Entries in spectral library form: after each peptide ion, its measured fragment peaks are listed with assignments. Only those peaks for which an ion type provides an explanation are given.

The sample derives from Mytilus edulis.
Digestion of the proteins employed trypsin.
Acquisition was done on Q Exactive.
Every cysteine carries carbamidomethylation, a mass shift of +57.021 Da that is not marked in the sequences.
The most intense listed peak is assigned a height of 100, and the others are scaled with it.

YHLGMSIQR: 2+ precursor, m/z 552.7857
mass 84.04; abundance 16; ann Q-NH3 immonium
mass 86.10; abundance 100; ann L/I immonium
mass 101.07; abundance 7; ann Q immonium
mass 104.05; abundance 4; ann M immonium
mass 110.07; abundance 57; ann H immonium
mass 112.09; abundance 7; ann R-NH3 immonium
mass 136.08; abundance 31; ann Y immonium
mass 158.09; abundance 7; ann y1-NH3+
mass 173.13; abundance 8; ann internal SI-CO
mass 175.12; abundance 53; ann y1+
mass 183.11; abundance 12; ann internal SI-H2O
mass 201.12; abundance 6; ann internal SI
mass 223.15; abundance 13; ann internal HL-CO
mass 242.15; abundance 17; ann internal IQ
mass 251.15; abundance 12; ann internal HL
mass 273.14; abundance 18; ann a2+
mass 276.10; abundance 4; ann internal GMS
mass 286.15; abundance 10; ann y2-NH3+
mass 301.13; abundance 79; ann b2+
mass 414.21; abundance 9; ann b3+
mass 471.25; abundance 18; ann y8++
mass 503.29; abundance 7; ann y4+
mass 691.35; abundance 62; ann y6+
mass 804.44; abundance 84; ann y7+
Match confidence: very high, 98%